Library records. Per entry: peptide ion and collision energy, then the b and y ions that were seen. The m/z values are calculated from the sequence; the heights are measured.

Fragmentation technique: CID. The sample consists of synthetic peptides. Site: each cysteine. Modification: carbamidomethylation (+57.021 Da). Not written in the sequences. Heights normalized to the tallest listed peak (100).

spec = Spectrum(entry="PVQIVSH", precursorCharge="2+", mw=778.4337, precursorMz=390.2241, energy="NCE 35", ms2={156.077: (13, "y1"), 197.128: (44, "b2"), 243.109: (15, "y2"), 292.164: (2, "y5^2"), 325.187: (35, "b3"), 342.177: (17, "y3"), 438.271: (10, "b4"), 455.261: (36, "y4"), 537.340: (8, "b5"), 583.320: (100, "y5"), 624.372: (7, "b6"), 682.388: (14, "y6")})

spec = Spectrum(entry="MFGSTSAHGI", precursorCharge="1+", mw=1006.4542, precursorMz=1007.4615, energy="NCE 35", ms2={326.182: (15, "y3"), 336.138: (1, "b3"), 397.219: (5, "y4"), 484.251: (7, "y5"), 585.299: (5, "y6"), 672.331: (7, "y7"), 682.286: (2, "b7"), 729.353: (24, "y8"), 819.345: (100, "b8"), 876.421: (52, "y9")})

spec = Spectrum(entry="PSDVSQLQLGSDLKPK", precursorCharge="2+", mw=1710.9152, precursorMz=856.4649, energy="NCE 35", ms2={244.166: (13, "y2"), 300.119: (22, "b3"), 372.261: (17, "y3"), 399.187: (18, "b4"), 429.258: (3, "y8^2"), 485.345: (61, "y4"), 486.219: (35, "b5"), 600.372: (14, "y5"), 613.859: (6, "y11^2"), 614.278: (30, "b6"), 657.375: (8, "y12^2"), 687.404: (21, "y6"), 706.909: (45, "y13^2"), 727.362: (43, "b7"), 734.886: (4, "b14^2"), 744.425: (97, "y7"), 764.422: (32, "y14^2"), 783.412: (17, "b15^2"), 807.938: (21, "y15^2"), 968.505: (70, "b9"), 985.568: (55, "y9"), 1025.526: (9, "b10"), 1098.652: (55, "y10"), 1112.558: (6, "b11"), 1226.710: (23, "y11"), 1227.585: (100, "b12"), 1313.742: (57, "y12"), 1340.669: (26, "b13"), 1412.811: (6, "y13"), 1468.764: (92, "b14"), 1527.838: (1, "y14"), 1565.817: (3, "b15")})

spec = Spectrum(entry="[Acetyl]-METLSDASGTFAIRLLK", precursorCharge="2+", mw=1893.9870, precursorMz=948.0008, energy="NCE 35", ms2={303.101: (11, "b2"), 373.281: (7, "y3"), 404.149: (35, "b3"), 481.313: (3, "y8^2"), 509.824: (3, "y9^2"), 517.233: (55, "b4"), 529.382: (47, "y4"), 553.340: (3, "y10^2"), 588.859: (42, "y11^2"), 604.265: (17, "b5"), 642.466: (25, "y5"), 646.372: (9, "y12^2"), 689.888: (23, "y13^2"), 713.503: (42, "y6"), 719.292: (9, "b6"), 746.430: (13, "y14^2"), 761.864: (8, "b14^2"), 790.329: (26, "b7"), 796.954: (66, "y15^2"), 818.406: (6, "b15^2"), 860.572: (43, "y7"), 861.475: (50, "y16^2"), 874.948: (2, "b16^2"), 877.361: (14, "b8"), 934.382: (2, "b9"), 961.619: (19, "y8"), 1018.641: (67, "y9"), 1035.430: (7, "b10"), 1105.673: (84, "y10"), 1176.710: (100, "y11"), 1253.535: (3, "b12"), 1291.737: (41, "y12"), 1366.620: (2, "b13"), 1378.769: (86, "y13"), 1491.853: (9, "y14"), 1522.721: (14, "b14"), 1592.901: (5, "y15"), 1635.805: (23, "b15"), 1748.889: (25, "b16")})